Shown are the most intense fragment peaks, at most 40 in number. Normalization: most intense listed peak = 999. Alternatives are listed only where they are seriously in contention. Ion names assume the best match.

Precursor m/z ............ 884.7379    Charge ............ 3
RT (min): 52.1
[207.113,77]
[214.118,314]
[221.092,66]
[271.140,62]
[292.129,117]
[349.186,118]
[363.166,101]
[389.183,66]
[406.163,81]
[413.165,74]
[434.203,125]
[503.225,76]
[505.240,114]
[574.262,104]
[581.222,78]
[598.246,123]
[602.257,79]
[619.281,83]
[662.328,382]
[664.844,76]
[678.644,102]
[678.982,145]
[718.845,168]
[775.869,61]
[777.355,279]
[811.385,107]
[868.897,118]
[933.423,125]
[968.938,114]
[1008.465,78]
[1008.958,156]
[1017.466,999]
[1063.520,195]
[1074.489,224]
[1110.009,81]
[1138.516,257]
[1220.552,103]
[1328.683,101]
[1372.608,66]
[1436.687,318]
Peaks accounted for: 214.118 [b3]; 221.092 [internal YG]; 292.129 [internal AYG]; 363.166 [internal AAYG]; 389.183 [y7++]; 413.165 [internal PAED]; 434.203 [b5]; 505.240 [b6]; 598.246 [internal PAEDAN]; 602.257 [b7-NH3]; 619.281 [b7]; 662.328 [y6]; 718.845 [y13++]; 775.869 [y14++]; 777.355 [y7]; 811.385 [y15++]; 868.897 [y16++]; 933.423 [y17++]; 968.938 [y18++]; 1008.465 [y19-H2O++]; 1008.958 [y19-NH3++]; 1017.466 [y19++]; 1063.520 [y10]; 1074.489 [y20++]; 1110.009 [y21++]; 1138.516 [y22++]; 1436.687 [y13]
Possible peptides:
* AAAYGANPAEDANPFEGTKN(deam)GMAVER (firm)
Modified residues: deamidation on N20
Formula: C112H170N32O41S
Precursor error: -0.1 ppm
Bonds covered: 14 of 25
Protein match: ParB-like partition protein (Pden_5036, A1BC52)
Protein positions: 264-289
Species: Paracoccus denitrificans
Precursor neutral mass: 2651.192 Da
Order taken from the database: P14-E16, G17-K19, G21-R26

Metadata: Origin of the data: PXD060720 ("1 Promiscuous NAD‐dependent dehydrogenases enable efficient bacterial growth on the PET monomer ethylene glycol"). The sample was sourced from Paracoccus denitrificans SD1. The sample: material: cells. Protein cleavage by trypsin. Peptides were fragmented with HCD and the spectra were recorded on Orbitrap Exploris 480.